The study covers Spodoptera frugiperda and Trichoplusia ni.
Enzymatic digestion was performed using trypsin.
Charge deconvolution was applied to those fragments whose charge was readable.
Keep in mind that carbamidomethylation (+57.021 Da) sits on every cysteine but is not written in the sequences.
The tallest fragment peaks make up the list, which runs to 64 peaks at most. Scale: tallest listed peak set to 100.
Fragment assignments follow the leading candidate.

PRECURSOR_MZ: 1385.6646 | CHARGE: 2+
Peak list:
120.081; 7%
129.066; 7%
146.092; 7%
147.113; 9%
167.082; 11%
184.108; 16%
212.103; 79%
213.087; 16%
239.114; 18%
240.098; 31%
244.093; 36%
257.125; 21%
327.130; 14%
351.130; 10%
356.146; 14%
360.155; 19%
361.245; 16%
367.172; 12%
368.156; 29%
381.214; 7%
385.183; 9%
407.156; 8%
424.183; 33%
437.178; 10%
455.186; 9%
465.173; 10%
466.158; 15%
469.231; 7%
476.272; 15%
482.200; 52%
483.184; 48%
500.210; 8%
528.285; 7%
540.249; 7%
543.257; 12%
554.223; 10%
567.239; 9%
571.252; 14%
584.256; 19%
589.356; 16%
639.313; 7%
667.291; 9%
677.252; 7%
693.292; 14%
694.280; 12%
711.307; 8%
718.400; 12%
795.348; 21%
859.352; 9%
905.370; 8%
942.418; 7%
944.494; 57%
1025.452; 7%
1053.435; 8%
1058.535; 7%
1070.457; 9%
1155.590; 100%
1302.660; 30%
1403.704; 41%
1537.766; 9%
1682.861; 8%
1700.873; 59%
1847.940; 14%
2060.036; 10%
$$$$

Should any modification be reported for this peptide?
No modifications to list.

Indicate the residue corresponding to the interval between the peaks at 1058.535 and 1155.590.
Between the peaks lies a gap of 97.055, matching proline (P), for which the residue mass is 97.053.

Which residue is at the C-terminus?
Lysine, K.

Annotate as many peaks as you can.
* 147.113 = y1
* 361.245 = y3
* 476.272 = y4
* 589.356 = y5
* 718.400 = y6
* 944.494 = y8
* 1058.535 = y9
* 1155.590 = y10
* 1302.660 = y11
* 1403.704 = y12
* 1700.873 = y15
* 1847.940 = y16
* 2060.036 = y18
* 257.125 = b2
* 385.183 = b3
* 500.210 = b4
* 711.307 = b6
* 1070.457 = b9
* 1682.861 = y15-H2O
* 239.114 = b2-H2O
* 240.098 = b2-NH3
* 367.172 = b3-H2O
* 368.156 = b3-NH3
* 482.200 = b4-H2O
* 483.184 = b4-NH3
* 693.292 = b6-H2O
* 694.280 = b6-NH3
* 905.370 = b8-H2O
* 1053.435 = b9-NH3
* 184.108 = internal-PN-CO
* 212.103 = internal-PN
* 213.087 = internal-DP
* 244.093 = internal-QD
* 327.130 = internal-DPN
* 356.146 = internal-PEE
* 360.155 = internal-PDF
* 424.183 = internal-DPNP
* 455.186 = internal-QDPN
* 469.231 = internal-PEEL
* 567.239 = internal-PNPEE
* 571.252 = internal-PNPDF
* 584.256 = internal-PEELD
* 120.081 = imm. F

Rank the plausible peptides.
QQQDPNPDFPTVTFPNPEELDTLK (very strong)

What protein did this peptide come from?
Phosphopentomutase (LOC118265411, A0A9R0CYY6, Spodoptera frugiperda), residues 272 to 295; number of other genes with the same peptide: 1.

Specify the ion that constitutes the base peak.
m/z 1155.590 is labelled y10, which refers to the last 10 residues (PNPEELDTLK), charge 1+.

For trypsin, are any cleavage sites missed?
No missed cleavages.

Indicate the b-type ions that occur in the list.
b2, b3, b4, b6 and b9.